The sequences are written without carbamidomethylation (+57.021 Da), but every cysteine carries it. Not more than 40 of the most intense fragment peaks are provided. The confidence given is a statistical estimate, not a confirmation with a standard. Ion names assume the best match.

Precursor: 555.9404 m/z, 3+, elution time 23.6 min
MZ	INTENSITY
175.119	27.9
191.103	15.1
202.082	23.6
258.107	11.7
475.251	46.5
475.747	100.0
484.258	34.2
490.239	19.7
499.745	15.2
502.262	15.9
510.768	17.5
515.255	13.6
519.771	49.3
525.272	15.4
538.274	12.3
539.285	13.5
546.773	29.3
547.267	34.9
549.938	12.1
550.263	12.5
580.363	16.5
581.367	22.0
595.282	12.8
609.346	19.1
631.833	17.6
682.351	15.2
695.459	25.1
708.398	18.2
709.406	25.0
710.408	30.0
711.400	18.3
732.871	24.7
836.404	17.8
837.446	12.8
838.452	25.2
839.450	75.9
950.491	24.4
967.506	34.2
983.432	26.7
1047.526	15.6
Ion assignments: 191.103 -> y2 +TA; 475.747 -> y9++; 1047.526 -> y10 +P; 631.833 -> y12++ +SK; 682.351 -> y13++ +T; 732.871 -> y14++ +T; 202.082 -> b2 +SN; 595.282 -> y6-H2O; 515.255 -> y10-H2O++; 549.938 -> precursor-H2O+++; 550.263 -> precursor-NH3+++
Peptide call: SNTTSKPSHLVDAHTA
Confidence: 0.70
Neutral mass: 1664.799 Da

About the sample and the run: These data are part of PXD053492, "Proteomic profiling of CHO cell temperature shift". The sample material stems from Cricetulus griseus. The sample: strain: CHO-K1 (monoclonal antibody producing); material: cells; medium: SFM-II; treatment: temperature shift to 31 °C. The enzyme used for digestion was trypsin. Which instrument and fragmentation? Orbitrap Eclipse and HCD.